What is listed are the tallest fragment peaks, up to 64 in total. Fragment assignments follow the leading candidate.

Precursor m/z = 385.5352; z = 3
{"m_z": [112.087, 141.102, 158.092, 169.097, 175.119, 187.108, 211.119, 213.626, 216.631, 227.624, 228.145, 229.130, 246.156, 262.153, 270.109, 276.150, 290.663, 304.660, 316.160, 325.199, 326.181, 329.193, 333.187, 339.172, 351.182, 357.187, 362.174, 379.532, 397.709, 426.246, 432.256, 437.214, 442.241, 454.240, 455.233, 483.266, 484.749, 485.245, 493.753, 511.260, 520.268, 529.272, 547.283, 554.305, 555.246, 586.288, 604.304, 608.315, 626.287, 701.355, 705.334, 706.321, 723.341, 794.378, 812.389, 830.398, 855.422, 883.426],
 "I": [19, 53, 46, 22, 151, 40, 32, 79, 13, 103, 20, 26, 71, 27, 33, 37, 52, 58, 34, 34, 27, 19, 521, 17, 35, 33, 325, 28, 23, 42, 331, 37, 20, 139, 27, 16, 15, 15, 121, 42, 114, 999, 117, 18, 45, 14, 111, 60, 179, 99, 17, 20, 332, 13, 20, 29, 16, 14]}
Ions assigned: 529.272 [y4-H2O], 175.119 [y1], 454.240 [b4], 547.283 [y4], 604.304 [y5], 701.355 [y6], 608.315 [b6], 158.092 [y1-NH3], 437.214 [b4-NH3], 351.182 [y6(2+)], 325.199 [b3], 830.398 [y7], 379.532 [prec-H2O(3+)], 262.153 [y2], 455.233 [y8-H2O(2+)], 812.389 [y7-H2O], 112.087 [Imm-R-NH3], 586.288 [y5-H2O]
Top hit: QVPEPGERSR
Assignment confidence: 98%
Could also be: nothing close
Theoretical neutral mass: 1153.5840 Da
Intensity explained: 40%
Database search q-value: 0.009
Precursor neutral mass: 1153.584 Da
Order taken from the database: Q1-P3, E7-R8

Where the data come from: The sample: run type: standard; material: synthetic tryptic peptide pool. Tandem mass spectra were obtained on Orbitrap Fusion ETD by means of HCD fragmentation. These are synthetic peptides, not a digest.